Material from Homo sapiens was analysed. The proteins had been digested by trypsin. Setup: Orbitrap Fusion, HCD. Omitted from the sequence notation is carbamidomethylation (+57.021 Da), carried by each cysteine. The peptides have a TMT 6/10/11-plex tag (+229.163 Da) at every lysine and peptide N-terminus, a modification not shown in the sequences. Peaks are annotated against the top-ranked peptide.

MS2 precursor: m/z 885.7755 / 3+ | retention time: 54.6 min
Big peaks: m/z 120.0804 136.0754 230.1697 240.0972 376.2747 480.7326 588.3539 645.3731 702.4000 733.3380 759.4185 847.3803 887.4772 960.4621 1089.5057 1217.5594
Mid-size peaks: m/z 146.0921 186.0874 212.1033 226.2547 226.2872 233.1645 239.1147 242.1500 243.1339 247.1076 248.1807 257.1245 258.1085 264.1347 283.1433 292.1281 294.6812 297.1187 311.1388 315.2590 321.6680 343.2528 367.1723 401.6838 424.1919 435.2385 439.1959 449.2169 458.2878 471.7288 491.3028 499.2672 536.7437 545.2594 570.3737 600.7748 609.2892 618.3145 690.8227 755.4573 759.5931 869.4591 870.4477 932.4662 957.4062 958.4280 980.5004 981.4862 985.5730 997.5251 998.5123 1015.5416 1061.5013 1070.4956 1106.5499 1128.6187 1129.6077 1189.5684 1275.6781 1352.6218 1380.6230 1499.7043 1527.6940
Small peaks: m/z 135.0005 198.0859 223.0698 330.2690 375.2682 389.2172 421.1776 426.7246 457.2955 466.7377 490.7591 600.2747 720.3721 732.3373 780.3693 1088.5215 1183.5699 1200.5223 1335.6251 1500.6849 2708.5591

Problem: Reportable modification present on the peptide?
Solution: Nope.

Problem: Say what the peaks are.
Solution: y1 +K 376.27, y2 +D 491.30, y3 +P 588.35, y3++ 294.68, y4 +G 645.37, y5 +G 702.40, y6 +G 759.42, y7 +Q 887.48, y8 +Q 1015.54, y9 +I 1128.62, y10 +F 1275.68, b1 +I 343.25, b3 +DC 618.31, b4 +D 733.34, b5 +N 847.38, b6 +L 960.46, b7 +E 1089.51, b8 +Q 1217.56, b9 +Y 1380.62, b10 +F 1527.69, y7-H2O 869.46, y7-NH3 870.45, y7-H2O++ 435.24, y8-H2O 997.53, y8-NH3 998.51, y8-H2O++ 499.27, a1 315.26, a6 932.47, a8 1189.57, a10 1499.70, internal QG 186.09, internal GGP 212.10, internal EQ-H2O 240.10, internal IQ 242.15, internal LE 243.13, internal QQ 257.12, internal EQ 258.11, internal QY-CO 264.13, internal YF-CO 283.14, internal QY 292.13, internal YF 311.14, internal FIQ 389.22, internal QYF 439.20, imm(F) 120.08, imm(Y) 136.08, intact tag 230.17

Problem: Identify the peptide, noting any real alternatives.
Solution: IDCDNLEQYFIQQGGGPDK 99%

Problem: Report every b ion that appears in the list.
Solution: b1, b3, b4, b5, b6, b7, b8, b9 and b10.

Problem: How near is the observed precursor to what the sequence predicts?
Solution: Referenced to the computed m/z of 885.7757, the error is -0.2 ppm.

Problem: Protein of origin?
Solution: ATP-dependent RNA helicase DDX1 (DDX1, Q92499), residues 517 to 535.

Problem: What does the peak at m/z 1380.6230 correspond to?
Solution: Peak at m/z 1380.6230, assigned b9: the first 9 residues (IDCDNLEQY), charge 1+.